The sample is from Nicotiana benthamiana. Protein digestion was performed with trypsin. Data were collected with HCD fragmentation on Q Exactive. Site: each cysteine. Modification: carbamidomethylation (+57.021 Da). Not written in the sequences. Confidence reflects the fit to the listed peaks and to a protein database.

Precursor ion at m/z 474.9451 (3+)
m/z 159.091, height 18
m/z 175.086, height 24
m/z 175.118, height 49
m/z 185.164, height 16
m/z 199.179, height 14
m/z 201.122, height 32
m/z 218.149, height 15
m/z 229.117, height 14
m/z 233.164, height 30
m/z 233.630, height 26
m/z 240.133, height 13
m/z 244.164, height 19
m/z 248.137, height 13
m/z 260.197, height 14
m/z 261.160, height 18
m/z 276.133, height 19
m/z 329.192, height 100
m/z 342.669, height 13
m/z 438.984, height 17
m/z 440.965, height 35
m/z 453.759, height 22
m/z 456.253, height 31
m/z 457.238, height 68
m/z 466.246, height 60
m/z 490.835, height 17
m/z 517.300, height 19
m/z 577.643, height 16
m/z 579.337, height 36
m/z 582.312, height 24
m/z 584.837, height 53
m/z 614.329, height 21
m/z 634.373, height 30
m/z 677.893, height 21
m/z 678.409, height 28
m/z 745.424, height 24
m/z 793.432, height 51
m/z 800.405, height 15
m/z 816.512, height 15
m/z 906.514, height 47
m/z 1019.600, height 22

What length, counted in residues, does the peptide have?
Length: 12 residues.

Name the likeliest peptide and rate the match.
1. KQFIIDVLHPGR (confidence 99%)

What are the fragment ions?
175.118  y1+
329.192  y3+
466.246  y4+
233.630  y4++
579.337  y5+
678.409  y6+
793.432  y7+
906.514  y8+
453.759  y8++
1019.600  y9+
745.424  b6+
240.133  b2-NH3+
201.122  ID-CO internal
229.117  ID internal
233.164  FI-CO internal
248.137  QF-CO internal
261.160  FI internal
276.133  QF internal